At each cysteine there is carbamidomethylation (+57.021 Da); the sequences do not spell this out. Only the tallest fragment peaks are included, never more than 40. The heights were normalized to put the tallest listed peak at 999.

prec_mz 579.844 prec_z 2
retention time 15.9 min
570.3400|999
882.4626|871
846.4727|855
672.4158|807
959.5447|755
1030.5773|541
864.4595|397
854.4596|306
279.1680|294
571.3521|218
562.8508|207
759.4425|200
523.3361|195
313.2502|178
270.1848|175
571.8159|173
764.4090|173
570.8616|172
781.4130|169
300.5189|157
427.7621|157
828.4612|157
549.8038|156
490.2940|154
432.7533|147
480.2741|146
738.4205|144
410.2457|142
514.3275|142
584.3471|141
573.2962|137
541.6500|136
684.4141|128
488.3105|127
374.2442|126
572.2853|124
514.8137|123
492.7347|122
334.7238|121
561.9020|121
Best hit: KAISSPTVSRL
Chance of being right: 99%
Mods: none | Elemental formula: C50H91N15O16 | Matched intensity: 43% | Bonds covered: 6 of 10 | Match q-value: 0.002 | Source protein: Tubulin polymerization-promoting protein (TPPP, O94811) | Residues: 156-166 | Protein's organism: Homo sapiens | Measured neutral mass: 1157.673 Da | Peptide ends: one end was not made by the enzyme
Peak labels: [(279.1680, "y5-H2O^2+"), (480.2741, "y9^2+"), (570.8616, "precursor-H2O^2+"), (571.3521, "precursor-NH3^2+"), (584.3471, "b6"), (672.4158, "y6"), (759.4425, "y7"), (828.4612, "y8-H2O"), (846.4727, "y8"), (854.4596, "b9-NH3"), (959.5447, "y9"), (1030.5773, "y10")]

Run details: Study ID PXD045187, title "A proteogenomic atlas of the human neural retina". Sample organism: Homo sapiens. The sample: material: neural retina; clinical group: healthy (no visual impairment). Enzyme: chymotrypsin. Instrument for these spectra: timsTOF Pro 2.